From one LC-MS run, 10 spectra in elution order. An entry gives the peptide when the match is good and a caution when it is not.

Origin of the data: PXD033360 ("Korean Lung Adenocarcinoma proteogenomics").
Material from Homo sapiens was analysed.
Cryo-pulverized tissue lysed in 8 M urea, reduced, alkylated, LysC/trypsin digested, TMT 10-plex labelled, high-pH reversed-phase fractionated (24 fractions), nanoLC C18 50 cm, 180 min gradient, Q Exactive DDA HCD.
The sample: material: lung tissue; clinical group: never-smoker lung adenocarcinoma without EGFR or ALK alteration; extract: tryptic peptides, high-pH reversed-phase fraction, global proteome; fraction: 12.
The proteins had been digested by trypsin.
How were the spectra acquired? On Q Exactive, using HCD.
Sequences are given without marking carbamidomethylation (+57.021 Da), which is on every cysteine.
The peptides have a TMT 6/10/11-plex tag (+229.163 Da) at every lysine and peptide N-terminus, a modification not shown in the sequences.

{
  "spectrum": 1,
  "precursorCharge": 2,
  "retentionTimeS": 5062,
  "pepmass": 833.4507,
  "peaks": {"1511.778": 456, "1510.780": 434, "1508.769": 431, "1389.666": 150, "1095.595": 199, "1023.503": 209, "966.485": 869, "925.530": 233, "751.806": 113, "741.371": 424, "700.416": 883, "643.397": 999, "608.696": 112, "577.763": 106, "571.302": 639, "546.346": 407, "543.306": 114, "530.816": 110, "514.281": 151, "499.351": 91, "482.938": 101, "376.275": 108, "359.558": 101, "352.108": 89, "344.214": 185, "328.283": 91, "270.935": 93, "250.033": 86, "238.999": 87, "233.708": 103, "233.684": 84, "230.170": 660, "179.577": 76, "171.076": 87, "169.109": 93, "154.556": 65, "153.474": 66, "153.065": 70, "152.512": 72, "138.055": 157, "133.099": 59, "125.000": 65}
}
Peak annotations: int. GP[Oxidation] at 171.076, whole tag at 230.170, b2 at 344.214, y1 at 376.275, b4 at 514.281, a5 at 543.306, y3 at 546.346, b5 at 571.302, y4 at 643.397, y5 at 700.416, b7 at 741.371, y7 at 925.530, b9 at 966.485, b10 at 1023.503, y9 at 1095.595
Assignment: GGP[Oxidation]GGP[Oxidation]GPQGPP[Oxidation]GK (prob. 75%)

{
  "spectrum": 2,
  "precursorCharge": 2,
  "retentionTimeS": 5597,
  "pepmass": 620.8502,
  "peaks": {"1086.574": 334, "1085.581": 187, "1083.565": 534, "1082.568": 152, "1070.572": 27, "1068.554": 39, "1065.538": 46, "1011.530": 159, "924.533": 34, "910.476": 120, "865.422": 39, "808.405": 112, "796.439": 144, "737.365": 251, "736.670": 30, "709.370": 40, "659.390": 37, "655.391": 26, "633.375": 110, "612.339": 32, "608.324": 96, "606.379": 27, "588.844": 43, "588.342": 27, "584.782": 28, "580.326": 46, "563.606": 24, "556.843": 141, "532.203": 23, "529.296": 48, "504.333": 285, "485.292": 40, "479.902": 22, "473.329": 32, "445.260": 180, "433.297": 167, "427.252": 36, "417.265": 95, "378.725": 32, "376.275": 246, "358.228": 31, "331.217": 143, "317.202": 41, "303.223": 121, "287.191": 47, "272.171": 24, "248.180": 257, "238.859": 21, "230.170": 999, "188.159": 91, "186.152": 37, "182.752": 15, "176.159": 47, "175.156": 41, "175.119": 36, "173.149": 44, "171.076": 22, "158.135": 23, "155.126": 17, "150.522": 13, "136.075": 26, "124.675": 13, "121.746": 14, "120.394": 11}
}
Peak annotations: Imm-Y at 136.075, whole tag at 230.170, a1 at 303.223, b1 at 331.217, y1 at 376.275, a2 at 417.265, b2-H2O at 427.252, y2 at 433.297, b2 at 445.260, y3 at 504.333, a3 at 580.326, b3 at 608.324, p-NH3++ at 612.339, y4 at 633.375, a4 at 709.370, b4 at 737.365, y5 at 796.439, b5 at 808.405, b6 at 865.422, y6 at 910.476
Assignment: TNYEAGK (prob. 99%)
Elemental formula: C49[13C]8H91N11[15N]2O17; Precursor mass error: -0.5 ppm; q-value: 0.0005

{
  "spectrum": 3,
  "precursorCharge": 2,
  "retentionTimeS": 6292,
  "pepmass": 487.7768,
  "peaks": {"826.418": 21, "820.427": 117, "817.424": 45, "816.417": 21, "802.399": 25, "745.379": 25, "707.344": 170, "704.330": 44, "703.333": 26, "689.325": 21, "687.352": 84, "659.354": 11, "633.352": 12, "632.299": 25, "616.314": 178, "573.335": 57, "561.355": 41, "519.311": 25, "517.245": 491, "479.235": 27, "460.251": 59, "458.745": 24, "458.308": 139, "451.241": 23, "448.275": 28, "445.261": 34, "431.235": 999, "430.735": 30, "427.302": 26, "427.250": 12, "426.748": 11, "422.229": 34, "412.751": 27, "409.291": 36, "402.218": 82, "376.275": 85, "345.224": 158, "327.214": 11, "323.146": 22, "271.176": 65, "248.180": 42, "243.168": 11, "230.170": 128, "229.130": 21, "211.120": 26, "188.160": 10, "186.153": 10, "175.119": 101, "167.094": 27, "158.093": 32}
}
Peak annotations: whole tag at 230.170, y2-NH3 at 271.176, int. VAR at 327.214, b2 at 402.218, b6++ at 422.229, y4 at 458.308, b3 at 517.245, y5 at 573.335, b4 at 616.314, a5 at 659.354, b5 at 687.352, b6-NH3 at 826.418
Assignment: GDDVARI (prob. 98%)
Elemental formula: C38[13C]4H72N11[15N]O14; Precursor mass error: -0.5 ppm; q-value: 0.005

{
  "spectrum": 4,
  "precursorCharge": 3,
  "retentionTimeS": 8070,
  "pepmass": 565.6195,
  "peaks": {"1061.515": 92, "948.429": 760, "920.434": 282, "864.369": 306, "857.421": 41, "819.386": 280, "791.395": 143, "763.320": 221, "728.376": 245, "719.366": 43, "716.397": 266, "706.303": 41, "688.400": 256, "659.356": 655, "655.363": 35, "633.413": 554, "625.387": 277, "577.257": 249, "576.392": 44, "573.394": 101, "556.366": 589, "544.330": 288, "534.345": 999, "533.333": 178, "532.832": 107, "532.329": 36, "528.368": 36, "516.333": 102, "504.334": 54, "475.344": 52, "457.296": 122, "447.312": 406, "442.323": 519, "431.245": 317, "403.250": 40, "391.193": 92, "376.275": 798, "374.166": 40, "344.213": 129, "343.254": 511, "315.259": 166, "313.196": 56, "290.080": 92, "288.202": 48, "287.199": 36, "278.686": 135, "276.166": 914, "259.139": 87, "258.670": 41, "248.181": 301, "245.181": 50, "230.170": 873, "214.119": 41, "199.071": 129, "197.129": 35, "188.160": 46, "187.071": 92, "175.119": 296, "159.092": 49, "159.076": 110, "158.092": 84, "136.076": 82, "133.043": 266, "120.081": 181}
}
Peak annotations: Imm-C(cam) at 133.043, y1-NH3 at 158.092, y1 at 175.119, whole tag at 230.170, y2-NH3 at 259.139, y2 at 276.166, a1 at 315.259, b1 at 343.254, y3-NH3 at 374.166, y3 at 391.193, b2 at 442.323, a3 at 528.368, b3 at 556.366, y5 at 577.257, a4 at 688.400, y6 at 706.303, b4 at 716.397, y7 at 763.320, y8 at 864.369
Assignment: LVNCLTGEGEDTR picked at isotope +2 (prob. 99%)
Elemental formula: C66[13C]4H118N19[15N]O26S; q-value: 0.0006

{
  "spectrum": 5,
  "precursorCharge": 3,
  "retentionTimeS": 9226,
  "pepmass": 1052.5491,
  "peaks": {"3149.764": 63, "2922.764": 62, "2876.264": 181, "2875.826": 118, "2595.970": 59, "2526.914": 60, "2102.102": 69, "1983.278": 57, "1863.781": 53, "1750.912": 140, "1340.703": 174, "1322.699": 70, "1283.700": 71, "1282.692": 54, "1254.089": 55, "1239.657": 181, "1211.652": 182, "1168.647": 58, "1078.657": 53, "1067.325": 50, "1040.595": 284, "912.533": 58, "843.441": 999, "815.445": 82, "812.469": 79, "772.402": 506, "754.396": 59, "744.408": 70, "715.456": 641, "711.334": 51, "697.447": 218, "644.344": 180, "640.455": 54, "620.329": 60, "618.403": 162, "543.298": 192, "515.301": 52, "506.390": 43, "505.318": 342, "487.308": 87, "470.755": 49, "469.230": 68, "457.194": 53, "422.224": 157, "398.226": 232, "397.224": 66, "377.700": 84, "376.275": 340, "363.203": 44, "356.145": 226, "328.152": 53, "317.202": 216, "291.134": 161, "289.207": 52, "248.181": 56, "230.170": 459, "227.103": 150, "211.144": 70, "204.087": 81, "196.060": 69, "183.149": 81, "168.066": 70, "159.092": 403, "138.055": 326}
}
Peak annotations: Imm-W at 159.092, int. PL-CO at 183.149, int. PL at 211.144, int. PE at 227.103, whole tag at 230.170, a1 at 289.207, b1 at 317.202, int. PET at 328.152, int. PEE at 356.145, y1 at 376.275, int. PLW at 397.224, int. TPEE at 457.194, int. PEEI at 469.230, y2-H2O at 487.308, y2 at 505.318, a3 at 515.301, b3 at 543.298, y3 at 618.403, b4 at 644.344, y4-H2O at 697.447, int. PEEINQ at 711.334, y4 at 715.456, a5 at 744.408, b5-H2O at 754.396, b5 at 772.402, y5-NH3 at 812.469, a6 at 815.445, b6 at 843.441, y6-CH4SO at 912.533, y8-CH4SO at 1040.595, y9-CH4SO at 1168.647, b9 at 1239.657, y10-CH4SO at 1282.692, y10-CH4SO isotope at 1283.700, b10-H2O at 1322.699, b10 at 1340.703, y14-CH4SO at 1750.912
Assignment: SPETQAPLWTPEEINQGAM[Oxidation]NPLEK picked at isotope +1 (prob. 75%) or SPETQAPLWTP[Oxidation]EEINQGAMNPLEK picked at isotope +1 (prob. 10%)
The fragments leave the site open.

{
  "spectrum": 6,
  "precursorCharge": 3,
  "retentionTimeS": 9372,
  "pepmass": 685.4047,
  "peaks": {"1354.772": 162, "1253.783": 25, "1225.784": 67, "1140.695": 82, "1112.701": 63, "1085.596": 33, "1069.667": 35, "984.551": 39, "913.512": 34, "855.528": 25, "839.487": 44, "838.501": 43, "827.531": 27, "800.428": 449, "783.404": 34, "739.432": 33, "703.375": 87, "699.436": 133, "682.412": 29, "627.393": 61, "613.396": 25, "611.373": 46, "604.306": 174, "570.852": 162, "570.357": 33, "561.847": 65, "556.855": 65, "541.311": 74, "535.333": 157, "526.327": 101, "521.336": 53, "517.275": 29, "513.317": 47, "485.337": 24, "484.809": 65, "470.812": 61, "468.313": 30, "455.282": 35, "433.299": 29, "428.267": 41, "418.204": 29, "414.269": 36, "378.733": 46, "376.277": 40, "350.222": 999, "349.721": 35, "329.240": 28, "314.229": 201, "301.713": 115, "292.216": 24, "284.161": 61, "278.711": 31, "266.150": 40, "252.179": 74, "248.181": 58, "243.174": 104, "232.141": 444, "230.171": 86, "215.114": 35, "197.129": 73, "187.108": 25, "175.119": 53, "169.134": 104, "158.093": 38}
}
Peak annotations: y1-NH3 at 158.093, int. PV-CO at 169.134, y1 at 175.119, int. VS at 187.108, int. PV at 197.129, y2-NH3 at 215.114, whole tag at 230.171, y2 at 232.141, b2++ at 243.174, int. PVS-H2O at 266.150, int. PVS at 284.161, b1 at 329.240, b4++ at 350.222, b5++ at 378.733, y4 at 418.204, b6++ at 428.267, b2-NH3 at 468.313, b7++ at 484.809, b2 at 485.337, y5 at 517.275, b8-H2O++ at 526.327, b8++ at 535.333, b9-H2O++ at 561.847, b9++ at 570.852, y6 at 604.306, b10++ at 627.393, b4-NH3 at 682.412, b4 at 699.436, y7 at 703.375, b5-NH3 at 739.432, y8-NH3 at 783.404, y8 at 800.428, a6 at 827.531, b6-NH3 at 838.501, b6 at 855.528, y9 at 913.512, y10 at 984.551, b8 at 1069.667, y11 at 1085.596, a9 at 1112.701, b9 at 1140.695, a10 at 1225.784, b10 at 1253.783, y14 at 1354.772
Assignment: VRVN[Deamidated]GVLTALPVSVADGR picked at isotope +1 (prob. 90%)
Elemental formula: C87[13C]4H158N25[15N]O27

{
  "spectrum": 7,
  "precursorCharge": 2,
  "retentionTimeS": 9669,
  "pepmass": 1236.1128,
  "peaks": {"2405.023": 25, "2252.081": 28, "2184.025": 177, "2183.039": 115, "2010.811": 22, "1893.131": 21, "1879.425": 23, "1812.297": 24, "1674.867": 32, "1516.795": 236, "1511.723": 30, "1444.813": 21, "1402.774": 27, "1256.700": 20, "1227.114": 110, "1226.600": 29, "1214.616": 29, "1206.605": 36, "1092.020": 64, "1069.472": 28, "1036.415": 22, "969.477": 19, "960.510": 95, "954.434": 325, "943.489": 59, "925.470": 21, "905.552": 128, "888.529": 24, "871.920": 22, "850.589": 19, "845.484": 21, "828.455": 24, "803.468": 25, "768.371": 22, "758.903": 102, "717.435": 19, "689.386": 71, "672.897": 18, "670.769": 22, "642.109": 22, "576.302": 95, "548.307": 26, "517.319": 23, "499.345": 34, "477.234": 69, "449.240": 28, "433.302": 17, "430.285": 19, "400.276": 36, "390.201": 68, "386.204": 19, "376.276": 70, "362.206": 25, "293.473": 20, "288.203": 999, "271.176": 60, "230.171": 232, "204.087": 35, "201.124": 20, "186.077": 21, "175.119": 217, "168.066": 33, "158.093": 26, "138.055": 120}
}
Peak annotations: y1-NH3 at 158.093, y1 at 175.119, int. SL at 201.124, whole tag at 230.171, y2-NH3 at 271.176, y2 at 288.203, a1 at 362.206, y3-NH3 at 386.204, b1 at 390.201, a2 at 449.240, b2 at 477.234, a3 at 548.307, b3 at 576.302, b4 at 689.386, b11++ at 758.903, y6 at 768.371, b5-NH3 at 828.455, b5 at 845.484, b14++ at 925.470, b6-NH3 at 943.489, y8 at 954.434, b6 at 960.510, y9 at 1069.472, b17++ at 1092.020, p-NH3++ at 1227.114, b11 at 1516.795, b17 at 2183.039, b17 isotope at 2184.025
Assignment: CSVIRDSLLQDGEFSMDLR picked at isotope +1 (prob. 90%)
Elemental formula: C101[13C]4H173N28[15N]O35S2

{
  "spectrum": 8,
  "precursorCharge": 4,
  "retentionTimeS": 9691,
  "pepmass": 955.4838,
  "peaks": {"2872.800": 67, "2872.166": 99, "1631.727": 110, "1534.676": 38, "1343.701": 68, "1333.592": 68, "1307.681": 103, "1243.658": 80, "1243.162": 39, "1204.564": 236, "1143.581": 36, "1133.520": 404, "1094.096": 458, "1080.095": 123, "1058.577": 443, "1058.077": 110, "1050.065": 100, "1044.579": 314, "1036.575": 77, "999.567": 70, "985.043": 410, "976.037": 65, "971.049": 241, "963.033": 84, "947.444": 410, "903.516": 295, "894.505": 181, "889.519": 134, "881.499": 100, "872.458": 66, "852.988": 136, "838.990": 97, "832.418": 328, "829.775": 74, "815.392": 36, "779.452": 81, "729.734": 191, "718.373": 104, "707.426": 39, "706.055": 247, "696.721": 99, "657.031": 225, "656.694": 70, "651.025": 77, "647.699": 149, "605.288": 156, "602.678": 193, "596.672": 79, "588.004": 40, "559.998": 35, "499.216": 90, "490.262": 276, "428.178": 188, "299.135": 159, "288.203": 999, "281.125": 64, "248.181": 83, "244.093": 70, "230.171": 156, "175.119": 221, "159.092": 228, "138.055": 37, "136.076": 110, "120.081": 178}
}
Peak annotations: Imm-F at 120.081, Imm-Y at 136.076, Imm-W at 159.092, y1 at 175.119, whole tag at 230.171, int. NE at 244.093, int. PSN-H2O at 281.125, y2 at 288.203, int. PSN at 299.135, int. PSNE at 428.178, y4 at 490.262, int. SFTY at 499.216, b12+++ at 602.678, y5 at 605.288, b13+++ at 657.031, b14+++ at 706.055, b8++ at 707.426, y6 at 718.373, b15+++ at 729.734, b10++ at 779.452, y7-NH3 at 815.392, y7 at 832.418, b11++ at 852.988, b12-H2O++ at 894.505, b12++ at 903.516, y8 at 947.444, b13-H2O++ at 976.037, b13++ at 985.043, b6 at 999.567, b14-NH3++ at 1050.065, b14++ at 1058.577, b15++ at 1094.096, y9 at 1133.520, y10 at 1204.564, b18++ at 1243.162, b18++ isotope at 1243.658, b19++ at 1307.681, y11 at 1333.592, y13 at 1534.676, y14 at 1631.727
Assignment: LREEIEGKGSFTYFAPSNEAWDNLDSDIR picked at isotope +1 (prob. 99%)
Elemental formula: C164[13C]8H259N41[15N]2O55; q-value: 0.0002

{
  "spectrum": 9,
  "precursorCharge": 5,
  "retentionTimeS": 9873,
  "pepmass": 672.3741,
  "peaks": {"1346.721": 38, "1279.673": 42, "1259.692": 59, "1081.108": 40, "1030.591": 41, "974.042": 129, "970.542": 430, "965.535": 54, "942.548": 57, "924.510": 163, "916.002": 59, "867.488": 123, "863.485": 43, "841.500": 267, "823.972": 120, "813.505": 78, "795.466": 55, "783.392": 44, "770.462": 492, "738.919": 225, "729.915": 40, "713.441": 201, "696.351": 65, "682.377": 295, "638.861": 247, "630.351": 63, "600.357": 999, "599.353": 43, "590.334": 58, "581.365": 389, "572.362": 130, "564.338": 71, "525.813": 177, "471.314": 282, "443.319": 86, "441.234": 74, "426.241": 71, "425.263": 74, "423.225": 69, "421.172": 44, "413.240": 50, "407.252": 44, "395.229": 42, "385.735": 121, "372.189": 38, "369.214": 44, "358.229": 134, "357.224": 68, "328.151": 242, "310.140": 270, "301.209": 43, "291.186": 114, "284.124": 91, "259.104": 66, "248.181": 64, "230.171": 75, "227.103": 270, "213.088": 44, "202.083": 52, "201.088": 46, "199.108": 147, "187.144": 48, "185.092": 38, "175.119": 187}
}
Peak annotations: y1 at 175.119, int. SP at 185.092, int. EP-CO at 199.108, int. AE at 201.088, int. NS at 202.083, int. EP at 227.103, whole tag at 230.171, int. NSG at 259.104, int. PEG at 284.124, y4++ at 291.186, b1 at 301.209, int. PET-H2O at 310.140, int. PET at 328.151, b2 at 358.229, int. NSGL at 372.189, int. HIR at 407.252, int. GLEL at 413.240, y11+++ at 426.241, int. PETI at 441.234, a3 at 443.319, b3 at 471.314, y9++ at 525.813, y4-NH3 at 564.338, a4 at 572.362, y4 at 581.365, y10++ at 590.334, b4 at 600.357, y11-NH3++ at 630.351, y11++ at 638.861, y12++ at 682.377, b5 at 713.441, y13-H2O++ at 729.915, y13++ at 738.919, b6 at 770.462, y14++ at 795.466, a7 at 813.505, y15++ at 823.972, b7 at 841.500, y7-NH3 at 863.485, y16++ at 867.488, y17-NH3++ at 916.002, y17++ at 924.510, a8 at 942.548, y18-NH3++ at 965.535, b8 at 970.542, y18++ at 974.042, y19++ at 1030.591, y20++ at 1081.108, y11-NH3 at 1259.692, b11-H2O at 1279.673, y12-NH3 at 1346.721
Assignment: AGLELGAEPETIVNSGLISPEGLAIDHIRR picked at isotope +1 (prob. 99%)
Elemental formula: C144[13C]4H247N40[15N]O47; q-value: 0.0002

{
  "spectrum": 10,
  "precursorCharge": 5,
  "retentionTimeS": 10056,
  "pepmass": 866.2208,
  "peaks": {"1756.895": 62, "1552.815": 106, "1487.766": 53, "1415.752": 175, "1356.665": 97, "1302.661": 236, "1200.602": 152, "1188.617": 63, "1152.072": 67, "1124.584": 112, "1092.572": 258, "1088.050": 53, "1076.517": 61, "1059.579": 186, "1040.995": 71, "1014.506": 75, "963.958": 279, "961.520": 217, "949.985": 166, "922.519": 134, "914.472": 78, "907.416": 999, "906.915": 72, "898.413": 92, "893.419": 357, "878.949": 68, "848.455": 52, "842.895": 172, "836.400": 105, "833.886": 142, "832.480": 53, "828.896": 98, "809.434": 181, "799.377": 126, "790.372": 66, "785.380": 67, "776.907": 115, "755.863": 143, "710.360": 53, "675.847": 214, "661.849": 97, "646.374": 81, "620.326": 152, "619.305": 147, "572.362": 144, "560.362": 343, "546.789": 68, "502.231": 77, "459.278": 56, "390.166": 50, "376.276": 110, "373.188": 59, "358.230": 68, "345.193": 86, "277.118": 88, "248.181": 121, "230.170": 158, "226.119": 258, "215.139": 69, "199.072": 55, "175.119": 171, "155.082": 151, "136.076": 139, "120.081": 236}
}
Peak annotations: Imm-F at 120.081, Imm-Y at 136.076, int. PG at 155.082, y1 at 175.119, int. TI at 215.139, int. PGA at 226.119, whole tag at 230.170, int. FE at 277.118, b1 at 358.230, int. PGAF at 373.188, int. PGAFE at 502.231, b9++ at 619.305, b3 at 620.326, y5 at 646.374, b10++ at 675.847, b11++ at 755.863, y12++ at 776.907, b12-H2O++ at 790.372, b12++ at 799.377, y6 at 809.434, b13-H2O++ at 833.886, b5 at 836.400, b13++ at 842.895, y14++ at 878.949, b14-H2O++ at 898.413, b14++ at 907.416, y15++ at 914.472, y7 at 922.519, y16++ at 949.985, b15++ at 963.958, y17++ at 1014.506, b17++ at 1040.995, y8 at 1059.579, b18++ at 1076.517, y18++ at 1088.050, y20++ at 1152.072, y9 at 1188.617, y21++ at 1200.602, y10 at 1302.661, y24-NH3++ at 1356.665, y11 at 1415.752, y12 at 1552.815, y14 at 1756.895
Assignment: QFDTDRSGTICSSELPGAFEAAGFHLNEHLYNMIIR picked at isotope +1 (prob. 99%)
Elemental formula: C187[13C]4H290N51[15N]O59S2; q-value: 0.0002